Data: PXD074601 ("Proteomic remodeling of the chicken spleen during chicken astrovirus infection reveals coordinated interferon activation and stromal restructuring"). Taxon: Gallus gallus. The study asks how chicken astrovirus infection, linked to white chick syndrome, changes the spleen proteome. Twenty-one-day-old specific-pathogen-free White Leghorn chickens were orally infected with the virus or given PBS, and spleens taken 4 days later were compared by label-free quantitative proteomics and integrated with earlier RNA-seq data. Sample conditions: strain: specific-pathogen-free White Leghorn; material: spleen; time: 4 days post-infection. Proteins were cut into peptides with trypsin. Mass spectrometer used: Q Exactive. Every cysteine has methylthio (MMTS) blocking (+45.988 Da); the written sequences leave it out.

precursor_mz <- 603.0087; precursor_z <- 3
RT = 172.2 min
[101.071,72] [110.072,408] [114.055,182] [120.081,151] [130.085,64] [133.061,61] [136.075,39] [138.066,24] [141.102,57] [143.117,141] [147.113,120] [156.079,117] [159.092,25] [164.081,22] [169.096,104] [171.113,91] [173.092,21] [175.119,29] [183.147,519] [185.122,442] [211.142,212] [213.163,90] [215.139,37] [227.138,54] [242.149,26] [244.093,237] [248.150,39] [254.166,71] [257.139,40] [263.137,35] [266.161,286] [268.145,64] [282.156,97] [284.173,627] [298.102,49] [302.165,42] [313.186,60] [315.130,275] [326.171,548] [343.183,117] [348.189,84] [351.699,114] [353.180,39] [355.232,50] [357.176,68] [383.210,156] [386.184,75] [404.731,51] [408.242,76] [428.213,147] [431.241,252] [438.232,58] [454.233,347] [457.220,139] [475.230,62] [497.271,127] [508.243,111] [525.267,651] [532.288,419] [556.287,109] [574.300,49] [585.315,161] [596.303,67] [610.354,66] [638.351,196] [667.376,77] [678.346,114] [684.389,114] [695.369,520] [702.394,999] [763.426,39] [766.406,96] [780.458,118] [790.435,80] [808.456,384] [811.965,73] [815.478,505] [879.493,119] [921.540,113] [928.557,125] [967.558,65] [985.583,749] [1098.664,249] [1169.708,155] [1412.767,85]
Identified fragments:
imm. Q 101.07
imm. H 110.07
b1 114.06
imm. F 120.08
y1-17 130.09
int. AP-28 141.10
int. IG-28 143.12
y1 147.11
int. AP 169.10
int. IG 171.11
int. AT 173.09
int. PL-28 183.15
int. PL 211.14
int. AIG 242.15
int. DQ 244.09
y2-18 266.16
y2 284.17
y5^2 302.17
int. QAI 313.19
int. DQA 315.13
int. PLD 326.17
y6-17^2 343.18
y6^2 351.70
int. AIGL 355.23
int. LDQ 357.18
int. TFH 386.18
y7^2 408.24
int. LDQA 428.21
y3 431.24
int. ATFH 457.22
int. PLDQA 525.27
y4 532.29
y5-18 585.32
int. PLDQAI 638.35
y6-18 684.39
y6 702.39
y15^2 811.97
y7 815.48
y8 928.56
y9-18 967.56
y9 985.58
y10 1098.66
y11 1169.71
y13 1412.77
Ranking:
- (ac)-AAPLDQAIGLLVATFHK: 0.99
Modified residues: acetylation on the N-terminus | Matched intensity: 69% | Bond coverage: 14 of 16 | Protein match: Protein S100-A6 (S100A6, Q98953) | Protein's organism: Gallus gallus | Residues whose order the peaks leave open: P3-L4, D5-Q6